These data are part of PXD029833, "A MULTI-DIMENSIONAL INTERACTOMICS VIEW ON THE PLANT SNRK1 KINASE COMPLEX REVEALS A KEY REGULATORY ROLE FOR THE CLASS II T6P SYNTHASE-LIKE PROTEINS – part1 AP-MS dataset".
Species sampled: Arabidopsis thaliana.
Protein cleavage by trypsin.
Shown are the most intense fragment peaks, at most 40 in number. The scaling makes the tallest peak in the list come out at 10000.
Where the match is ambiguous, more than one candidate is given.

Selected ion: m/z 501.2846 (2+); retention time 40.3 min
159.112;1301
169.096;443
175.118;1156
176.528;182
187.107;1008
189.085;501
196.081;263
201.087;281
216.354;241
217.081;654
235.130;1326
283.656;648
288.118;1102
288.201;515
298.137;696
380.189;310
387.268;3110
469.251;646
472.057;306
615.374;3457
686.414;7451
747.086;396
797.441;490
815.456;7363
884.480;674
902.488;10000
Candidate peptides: {"VSEALDVLR": 0.99}
Formula: C43H76N12O15
Error: -0.7 ppm
Explained intensity: 90%
Cleavages seen: 7 of 8
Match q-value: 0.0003
Observed mass: 1000.555 Da
Order not shown by the fragments: L5-D6
Marked peaks:
a2: 159.112
b2-H2O: 169.096
y1: 175.118
b2: 187.107
internal-SE-CO: 189.085
internal-EA: 201.087
internal-SE: 217.081
internal-SEA: 288.118
y2: 288.201
b3-H2O: 298.137
y3: 387.268
y5: 615.374
y6: 686.414
y7-H2O: 797.441
y7: 815.456
y8-H2O: 884.480
y8: 902.488